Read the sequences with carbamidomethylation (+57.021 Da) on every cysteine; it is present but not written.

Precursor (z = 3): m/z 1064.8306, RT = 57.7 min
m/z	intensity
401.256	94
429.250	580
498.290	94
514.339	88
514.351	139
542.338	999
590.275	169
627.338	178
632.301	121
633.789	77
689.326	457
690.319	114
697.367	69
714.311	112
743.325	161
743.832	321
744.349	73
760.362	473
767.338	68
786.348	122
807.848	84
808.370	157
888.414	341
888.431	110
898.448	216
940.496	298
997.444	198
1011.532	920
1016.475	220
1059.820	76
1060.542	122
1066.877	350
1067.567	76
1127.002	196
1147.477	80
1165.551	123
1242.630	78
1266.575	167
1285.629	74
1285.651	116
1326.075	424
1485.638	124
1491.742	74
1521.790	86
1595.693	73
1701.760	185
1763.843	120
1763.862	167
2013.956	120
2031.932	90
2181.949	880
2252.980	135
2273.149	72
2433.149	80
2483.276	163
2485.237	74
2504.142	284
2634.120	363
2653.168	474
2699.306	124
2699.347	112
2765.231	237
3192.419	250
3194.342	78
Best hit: MIALLPDWAPGYYSQGYSYQQAGNNDAAK
Conf.: 0.99
Mods: none
Formula: C144H206N36O45S
Monoisotopic mass: 3191.4658 Da
Intensity explained: 63%
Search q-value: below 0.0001
Measured neutral mass: 3191.470 Da
Marked peaks:
401.256	94	a4
429.250	580	b4
498.290	94	n/a
514.339	88	a5
514.351	139	n/a
542.338	999	b5
590.275	169	y11++
627.338	178	n/a
632.301	121	y6
633.789	77	y12++
689.326	457	y7
690.319	114	n/a
697.367	69	n/a
714.311	112	n/a
743.325	161	y8-NH3
743.832	321	y14++
744.349	73	n/a
760.362	473	y8
767.338	68	n/a
786.348	122	n/a
807.848	84	y15++
808.370	157	n/a
888.414	341	y9
888.431	110	n/a
898.448	216	n/a
940.496	298	b8
997.444	198	n/a
1011.532	920	b9
1016.475	220	y10
1059.820	76	n/a
1060.542	122	n/a
1066.877	350	n/a
1067.567	76	n/a
1127.002	196	y21++
1147.477	80	n/a
1165.551	123	n/a
1242.630	78	n/a
1266.575	167	y12
1285.629	74	n/a
1285.651	116	n/a
1326.075	424	y24++
1485.638	124	n/a
1491.742	74	b13
1521.790	86	n/a
1595.693	73	n/a
1701.760	185	y16
1763.843	120	b16
1763.862	167	n/a
2013.956	120	b18
2031.932	90	n/a
2181.949	880	y20
2252.980	135	y21
2273.149	72	n/a
2433.149	80	b21
2483.276	163	n/a
2485.237	74	n/a
2504.142	284	b22
2634.120	363	y24-NH3
2653.168	474	n/a
2699.306	124	n/a
2699.347	112	n/a
2765.231	237	n/a
3192.419	250	n/a
3194.342	78	n/a

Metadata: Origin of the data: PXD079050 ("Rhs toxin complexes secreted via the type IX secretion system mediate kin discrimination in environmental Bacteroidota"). The sample was prepared from Chryseobacterium nematophagum. Sample conditions: material: culture supernatant (secreted proteins); time: overnight culture; extract: TCA precipitation. Digestion enzyme: trypsin. Instrument = timsTOF HT.